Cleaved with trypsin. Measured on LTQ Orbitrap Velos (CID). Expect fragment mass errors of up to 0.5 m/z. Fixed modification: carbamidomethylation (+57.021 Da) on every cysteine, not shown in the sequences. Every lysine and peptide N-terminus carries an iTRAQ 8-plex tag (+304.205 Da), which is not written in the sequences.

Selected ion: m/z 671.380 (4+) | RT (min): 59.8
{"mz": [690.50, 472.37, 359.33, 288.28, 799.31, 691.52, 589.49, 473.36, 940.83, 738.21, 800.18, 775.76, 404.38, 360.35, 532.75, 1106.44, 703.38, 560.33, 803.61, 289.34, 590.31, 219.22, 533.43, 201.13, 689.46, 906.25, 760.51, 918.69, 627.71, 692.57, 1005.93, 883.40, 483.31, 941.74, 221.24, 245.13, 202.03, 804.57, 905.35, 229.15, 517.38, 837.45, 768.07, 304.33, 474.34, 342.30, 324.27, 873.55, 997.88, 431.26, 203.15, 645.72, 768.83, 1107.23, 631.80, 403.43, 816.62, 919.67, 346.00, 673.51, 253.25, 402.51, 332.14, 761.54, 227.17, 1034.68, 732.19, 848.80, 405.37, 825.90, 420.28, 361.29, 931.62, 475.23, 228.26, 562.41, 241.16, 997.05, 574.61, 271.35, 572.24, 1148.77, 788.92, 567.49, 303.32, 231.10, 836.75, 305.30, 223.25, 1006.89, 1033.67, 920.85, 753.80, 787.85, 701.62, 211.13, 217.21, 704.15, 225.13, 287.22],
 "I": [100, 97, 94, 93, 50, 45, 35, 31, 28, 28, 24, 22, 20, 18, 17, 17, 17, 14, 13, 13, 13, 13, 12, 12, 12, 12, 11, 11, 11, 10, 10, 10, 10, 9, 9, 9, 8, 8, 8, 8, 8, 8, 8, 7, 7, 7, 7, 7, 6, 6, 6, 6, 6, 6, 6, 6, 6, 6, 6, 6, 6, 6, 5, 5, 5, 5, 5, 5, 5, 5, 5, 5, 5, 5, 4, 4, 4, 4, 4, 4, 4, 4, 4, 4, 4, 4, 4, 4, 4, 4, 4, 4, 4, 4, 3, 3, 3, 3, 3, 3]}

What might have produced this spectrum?
VKEVLLDEDDDLW(+31.99)IALR (high)

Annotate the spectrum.
288.28: y2, 342.30: y3-NH3, 359.33: y3, 360.35: y3 M+1, 404.38: b1, 405.37: b1 M+1, 472.37: y4, 473.36: y4 M+1, 483.31: b3²⁺, 517.38: y8²⁺, 589.49: b5²⁺, 690.50: y5, 691.52: y5 M+1, 760.51: y16³⁺, 768.07: b8²⁺, 803.61: y6, 804.57: y6 M+1, 836.75: b2, 883.40: b10²⁺, 918.69: y7, 919.67: y7 M+1, 940.83: b11²⁺, 1033.67: y8, 1106.44: b13²⁺, 1148.77: y9

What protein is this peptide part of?
Syntaxin-binding protein 1 (Stxbp1, P61765, Rattus norvegicus), residues 276 to 292.

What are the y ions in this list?
y2, y3, y4, y5, y6, y7, y8, y9 and y16.

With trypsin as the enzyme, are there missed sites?
1, C-terminal to K2.